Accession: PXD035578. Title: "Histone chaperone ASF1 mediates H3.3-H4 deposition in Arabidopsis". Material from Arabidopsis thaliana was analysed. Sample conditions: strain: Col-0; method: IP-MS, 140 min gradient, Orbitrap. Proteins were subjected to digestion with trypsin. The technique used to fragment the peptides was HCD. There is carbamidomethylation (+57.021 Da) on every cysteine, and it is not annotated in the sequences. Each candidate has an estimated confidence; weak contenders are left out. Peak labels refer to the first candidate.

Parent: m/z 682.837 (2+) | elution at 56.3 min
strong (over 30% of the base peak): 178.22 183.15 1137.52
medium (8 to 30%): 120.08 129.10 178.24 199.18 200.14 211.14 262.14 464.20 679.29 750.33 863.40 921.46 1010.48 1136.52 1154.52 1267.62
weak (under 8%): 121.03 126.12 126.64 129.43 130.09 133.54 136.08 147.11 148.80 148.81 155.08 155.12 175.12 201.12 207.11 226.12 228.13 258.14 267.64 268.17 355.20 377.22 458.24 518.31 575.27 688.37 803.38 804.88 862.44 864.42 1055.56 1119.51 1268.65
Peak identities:
147.11 → y1 +K
262.14 → y2 +D
464.20 → y4 +SD
679.29 → y6 +SQ
750.33 → y7 +A
863.40 → y8 +I
1010.48 → y9 +F
1154.52 → y11 +GS
1267.62 → y12 +I
211.14 → b2 +PI
268.17 → b3 +G
355.20 → b4 +S
129.10 → y1-H2O
130.09 → y1-NH3
1136.52 → y11-H2O
183.15 → a2
258.14 → internal IGS
120.08 → immonium F
Match: PIGSFIASQSDDK (99%)
Modifications: none
Chemical formula: C59H93N15O22
Calculated mass: 1363.6620 Da
Intensity explained: 40%
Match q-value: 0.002
Cleavage: one end was not made by the enzyme
Residues the ladder does not order: S8-Q9, S10-D11